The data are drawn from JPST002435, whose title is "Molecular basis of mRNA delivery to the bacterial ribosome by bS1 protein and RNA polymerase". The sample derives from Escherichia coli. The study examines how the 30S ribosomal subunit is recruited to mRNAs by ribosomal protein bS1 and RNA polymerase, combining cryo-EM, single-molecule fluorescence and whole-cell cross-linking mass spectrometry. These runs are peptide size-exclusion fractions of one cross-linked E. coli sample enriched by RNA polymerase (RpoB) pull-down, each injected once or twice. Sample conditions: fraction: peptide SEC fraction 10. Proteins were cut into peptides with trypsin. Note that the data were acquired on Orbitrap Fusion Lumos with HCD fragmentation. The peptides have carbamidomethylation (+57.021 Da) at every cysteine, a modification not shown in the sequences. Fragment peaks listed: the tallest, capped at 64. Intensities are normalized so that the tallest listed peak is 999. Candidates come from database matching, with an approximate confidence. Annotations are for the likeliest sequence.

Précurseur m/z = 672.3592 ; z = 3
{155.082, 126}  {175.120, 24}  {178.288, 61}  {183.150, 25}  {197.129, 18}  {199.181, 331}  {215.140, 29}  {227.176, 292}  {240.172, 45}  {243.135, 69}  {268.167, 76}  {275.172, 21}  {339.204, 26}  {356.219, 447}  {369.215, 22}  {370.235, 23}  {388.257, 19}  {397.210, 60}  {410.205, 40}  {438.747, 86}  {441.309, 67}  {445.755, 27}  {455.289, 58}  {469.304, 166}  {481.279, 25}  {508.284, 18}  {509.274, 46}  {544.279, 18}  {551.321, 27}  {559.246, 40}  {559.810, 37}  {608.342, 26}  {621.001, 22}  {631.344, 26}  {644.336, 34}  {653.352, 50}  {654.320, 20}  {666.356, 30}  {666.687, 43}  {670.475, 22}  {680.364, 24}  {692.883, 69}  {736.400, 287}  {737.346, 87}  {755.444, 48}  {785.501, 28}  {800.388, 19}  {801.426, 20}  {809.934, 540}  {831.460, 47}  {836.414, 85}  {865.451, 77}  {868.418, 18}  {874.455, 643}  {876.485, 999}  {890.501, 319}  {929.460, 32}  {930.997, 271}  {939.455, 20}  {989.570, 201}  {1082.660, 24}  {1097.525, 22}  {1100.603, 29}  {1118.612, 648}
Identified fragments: 175.120 (y1 +R) | 670.475 (y5) | 785.501 (y6 +D) | 692.883 (y11 2+) | 736.400 (y12 2+ +S) | 809.934 (y13 2+ +F) | 874.455 (y14 2+ +E) | 930.997 (y15 2+ +I) | 621.001 (y15 3+) | 653.352 (y16 3+ +P) | 155.082 (b2 +GP) | 268.167 (b3 +I) | 397.210 (b4 +E) | 544.279 (b5 +F) | 801.426 (y13-NH3 2+) | 865.451 (y14-H2O 2+) | 1097.525 (b10-H2O) | 240.172 (a3) | 369.215 (a4) | 666.356 (p-H2O 3+) | 666.687 (p-NH3 3+) | 455.289 (int(DLII))
Peptide candidates: {"GPIEFSNQELDDLIIRR": "secure, 99%"}
Mods: none
Elemental formula: C88H143N25O29
Error: +3.7 ppm
Backbone bonds with an ion: 9 of 16
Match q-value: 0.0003
Protein match: Glutamate--tRNA ligase (gltX, Q8XBN2)
Position in protein: 158-174
Neutral mass: 2014.056 Da